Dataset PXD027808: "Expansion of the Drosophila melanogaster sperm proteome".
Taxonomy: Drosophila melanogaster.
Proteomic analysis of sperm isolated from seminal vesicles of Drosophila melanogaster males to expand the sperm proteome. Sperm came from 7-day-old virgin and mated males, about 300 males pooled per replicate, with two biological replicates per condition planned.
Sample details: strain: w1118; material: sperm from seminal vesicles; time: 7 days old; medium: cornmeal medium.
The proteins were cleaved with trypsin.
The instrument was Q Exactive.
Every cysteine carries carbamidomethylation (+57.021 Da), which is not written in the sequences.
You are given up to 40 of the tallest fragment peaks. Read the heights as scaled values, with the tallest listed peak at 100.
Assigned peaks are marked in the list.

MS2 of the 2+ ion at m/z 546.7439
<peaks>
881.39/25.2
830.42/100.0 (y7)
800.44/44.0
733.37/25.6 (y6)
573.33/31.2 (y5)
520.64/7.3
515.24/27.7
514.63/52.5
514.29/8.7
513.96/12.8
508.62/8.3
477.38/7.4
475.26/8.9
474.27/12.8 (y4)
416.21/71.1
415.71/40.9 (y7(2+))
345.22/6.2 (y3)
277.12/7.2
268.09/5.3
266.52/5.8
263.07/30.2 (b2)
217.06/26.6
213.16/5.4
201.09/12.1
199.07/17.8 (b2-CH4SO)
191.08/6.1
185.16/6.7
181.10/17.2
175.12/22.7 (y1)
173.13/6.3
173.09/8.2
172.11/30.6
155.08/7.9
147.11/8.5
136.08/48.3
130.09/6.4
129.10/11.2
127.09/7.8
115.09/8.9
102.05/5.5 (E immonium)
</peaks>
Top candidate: M(+15.99)DPCVELGR
ID confidence: very strong
Modified residues: oxidation on M1
Elemental formula: C43H73N13O16S2
Precursor error: -0.7 ppm
Share of listed intensity explained: 36%
Backbone bonds with an ion: 6 of 8
Protein match: Glycerol-3-phosphate dehydrogenase (Gpo3, Q8MR87)
Location: 376-384
Order taken from the database: M1-D2, L7-G8